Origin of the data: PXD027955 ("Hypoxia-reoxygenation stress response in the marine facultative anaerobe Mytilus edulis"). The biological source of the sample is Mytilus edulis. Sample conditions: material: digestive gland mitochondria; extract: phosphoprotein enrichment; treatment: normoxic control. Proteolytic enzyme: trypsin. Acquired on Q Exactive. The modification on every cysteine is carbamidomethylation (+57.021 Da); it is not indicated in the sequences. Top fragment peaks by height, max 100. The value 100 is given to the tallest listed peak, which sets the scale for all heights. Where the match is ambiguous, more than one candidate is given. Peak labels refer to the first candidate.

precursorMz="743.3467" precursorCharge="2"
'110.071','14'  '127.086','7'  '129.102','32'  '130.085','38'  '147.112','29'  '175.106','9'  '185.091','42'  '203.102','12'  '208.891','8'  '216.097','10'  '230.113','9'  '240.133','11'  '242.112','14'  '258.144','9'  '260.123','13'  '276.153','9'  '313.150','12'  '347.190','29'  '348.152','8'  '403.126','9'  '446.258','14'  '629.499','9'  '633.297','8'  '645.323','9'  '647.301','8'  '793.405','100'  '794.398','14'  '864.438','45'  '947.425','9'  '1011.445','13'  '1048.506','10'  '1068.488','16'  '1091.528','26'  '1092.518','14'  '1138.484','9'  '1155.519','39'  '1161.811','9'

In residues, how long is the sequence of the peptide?
The peptide has 14 residues.

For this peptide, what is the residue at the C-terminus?
Lysine (K).

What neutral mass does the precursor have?
1484.679 Da, calculated as (m/z − 1.00728) × 2.

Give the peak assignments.
129.102: y1-H2O, 130.085: y1-NH3, 147.112: y1, 175.106: a2, 185.091: b2-H2O, 203.102: b2, 216.097: int QS, 230.113: int TQ, 258.144: y2-H2O, 276.153: y2, 313.150: b3-H2O, 347.190: y3, 348.152: int PSY, 446.258: y4, 647.301: int PSYVAE, 793.405: y7, 864.438: y8, 1068.488: y10, 1091.528: y11-CH4SO, 1155.519: y11

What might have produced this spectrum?
TTQSGM(ox)APSYVAEK - secure, 99%

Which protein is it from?
DHRS7B (MEDL_14234, A0A8S3R352), residues 249 to 262.